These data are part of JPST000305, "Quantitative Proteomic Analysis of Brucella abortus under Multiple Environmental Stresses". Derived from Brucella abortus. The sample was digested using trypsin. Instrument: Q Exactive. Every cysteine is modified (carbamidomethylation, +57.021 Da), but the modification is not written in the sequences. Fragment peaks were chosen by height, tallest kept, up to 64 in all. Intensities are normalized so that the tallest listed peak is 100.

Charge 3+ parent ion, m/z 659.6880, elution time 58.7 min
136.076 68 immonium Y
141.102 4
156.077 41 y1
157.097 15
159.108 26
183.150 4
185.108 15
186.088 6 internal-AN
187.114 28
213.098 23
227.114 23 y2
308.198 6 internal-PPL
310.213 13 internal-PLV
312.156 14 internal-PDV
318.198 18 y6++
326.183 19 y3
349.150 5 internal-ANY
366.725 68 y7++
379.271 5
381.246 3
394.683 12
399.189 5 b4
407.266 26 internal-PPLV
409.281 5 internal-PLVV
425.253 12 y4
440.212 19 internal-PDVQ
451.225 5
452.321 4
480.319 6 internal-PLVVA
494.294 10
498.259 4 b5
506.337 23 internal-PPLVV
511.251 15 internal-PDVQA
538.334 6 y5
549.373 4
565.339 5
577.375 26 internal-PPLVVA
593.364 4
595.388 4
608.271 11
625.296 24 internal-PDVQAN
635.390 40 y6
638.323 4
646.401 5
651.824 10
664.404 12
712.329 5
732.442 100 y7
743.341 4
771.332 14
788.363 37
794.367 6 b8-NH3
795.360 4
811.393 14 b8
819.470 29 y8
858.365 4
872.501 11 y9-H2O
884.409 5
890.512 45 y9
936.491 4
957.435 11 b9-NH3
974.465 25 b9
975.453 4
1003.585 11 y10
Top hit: VSPDVQANYLASPPLVVAH [0.99]
Chemical formula: C90H141N23O27
Theoretical neutral mass: 1976.0367 Da
Error: +2.8 ppm
Bond coverage: 13 of 18
Protein: Aconitate hydratase (acnA, Q57FS8)
Position in protein: 541-559
Observed mass: 1976.042 Da
Order taken from the database: V1-D4, Q6-N8